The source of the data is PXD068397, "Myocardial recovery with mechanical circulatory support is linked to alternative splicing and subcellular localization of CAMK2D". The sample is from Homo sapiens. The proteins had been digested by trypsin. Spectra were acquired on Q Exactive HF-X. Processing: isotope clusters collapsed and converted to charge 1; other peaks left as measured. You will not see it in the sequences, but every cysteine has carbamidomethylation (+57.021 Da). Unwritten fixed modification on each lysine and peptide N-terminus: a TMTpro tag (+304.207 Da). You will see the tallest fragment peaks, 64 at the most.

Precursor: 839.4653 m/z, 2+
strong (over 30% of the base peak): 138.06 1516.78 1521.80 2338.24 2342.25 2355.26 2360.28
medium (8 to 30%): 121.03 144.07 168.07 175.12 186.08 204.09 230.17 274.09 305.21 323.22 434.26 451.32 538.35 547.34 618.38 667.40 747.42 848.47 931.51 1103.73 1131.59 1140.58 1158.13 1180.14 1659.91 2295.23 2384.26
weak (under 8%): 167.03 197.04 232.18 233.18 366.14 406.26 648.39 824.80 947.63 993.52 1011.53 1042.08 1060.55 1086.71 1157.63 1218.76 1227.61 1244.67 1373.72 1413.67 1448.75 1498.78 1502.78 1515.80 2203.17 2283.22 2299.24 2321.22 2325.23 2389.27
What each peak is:
ion	m/z
y(1) +K	451.32
y(2) +S	538.35
y(3) +E	667.40
y(5) +TY	931.51
y(6) +E	1060.55
y(7) +A	1131.59
y(8) +L	1244.67
b(1) +E	434.26
b(2) +L	547.34
b(3) +A	618.38
b(4) +E	747.42
b(5) +T	848.47
b(6) +Y	1011.53
b(7) +E	1140.58
b(8) +S	1227.61
b(6)-18	993.52
a(1)	406.26
tag ion	305.21
Top hit: ELAETYESK
Certainty: secure, 99%
Mods: only the fixed ones
Formula: C62[13C]14H122N12[15N]4O25
Calculated monoisotopic mass: 1676.9118 Da
Precursor mass error: +2.5 ppm
Backbone bonds with an ion: 8 of 8
Source protein: Dedicator of cytokinesis protein 5 (DOCK5, Q9H7D0)
Position in protein: 1323-1331
Precursor neutral mass: 1676.916 Da